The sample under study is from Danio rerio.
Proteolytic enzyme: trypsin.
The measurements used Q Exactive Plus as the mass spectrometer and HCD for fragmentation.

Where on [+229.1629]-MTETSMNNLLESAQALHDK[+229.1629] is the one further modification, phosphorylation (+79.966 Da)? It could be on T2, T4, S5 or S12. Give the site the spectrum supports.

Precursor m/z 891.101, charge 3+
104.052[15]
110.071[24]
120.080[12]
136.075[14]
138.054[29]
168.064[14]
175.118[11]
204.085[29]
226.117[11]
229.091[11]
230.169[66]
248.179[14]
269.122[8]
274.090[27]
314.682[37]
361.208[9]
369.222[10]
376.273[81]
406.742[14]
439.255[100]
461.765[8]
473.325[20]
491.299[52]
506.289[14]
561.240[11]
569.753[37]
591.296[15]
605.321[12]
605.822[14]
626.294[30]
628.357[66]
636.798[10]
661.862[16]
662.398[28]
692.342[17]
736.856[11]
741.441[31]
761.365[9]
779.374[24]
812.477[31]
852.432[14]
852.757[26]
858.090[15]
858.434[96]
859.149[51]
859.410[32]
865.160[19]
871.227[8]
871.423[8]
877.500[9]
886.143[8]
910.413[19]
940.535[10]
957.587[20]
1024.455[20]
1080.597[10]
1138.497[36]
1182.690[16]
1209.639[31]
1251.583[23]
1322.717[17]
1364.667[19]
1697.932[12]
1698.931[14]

The modified residue is S12: [+229.1629]-MTETSMNNLLES[+79.9663]AQALHDK[+229.1629]. What is seen for b5 at 779.374, b8 at 1138.497 and b9 at 1251.583 fits S12 and does not fit S5. A modification at S12 accounts for b5 at 779.374, b8 at 1138.497 and b9 at 1251.583, whereas one at T4 does not. Checked against b5 at 779.374, b8 at 1138.497 and b9 at 1251.583: S12 fits, no fit for T2.

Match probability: 99%
Fragment assignments: {"y1": 376.273, "y2": 491.299, "y3": 628.357, "y3^2": 314.682, "y4": 741.441, "y5": 812.477, "y5^2": 406.742, "y6": 940.535, "y7^2": 506.289, "b1": 361.208, "b3": 591.296, "b4": 692.342, "b5": 779.374, "b6": 910.413, "b7": 1024.455, "b8": 1138.497, "b9": 1251.583, "b10": 1364.667, "y6-18^2": 461.765, "y8-98": 1080.597, "y9-98": 1209.639, "y9-98^2": 605.321, "y10-98": 1322.717, "y10-98^2": 661.862, "b5-18": 761.365, "precursor-98^3": 858.434, "int(NN)": 229.091, "imm(M)": 104.052, "imm(H)": 110.071, "whole tag": 230.169, "y9-98^2+i": 605.822}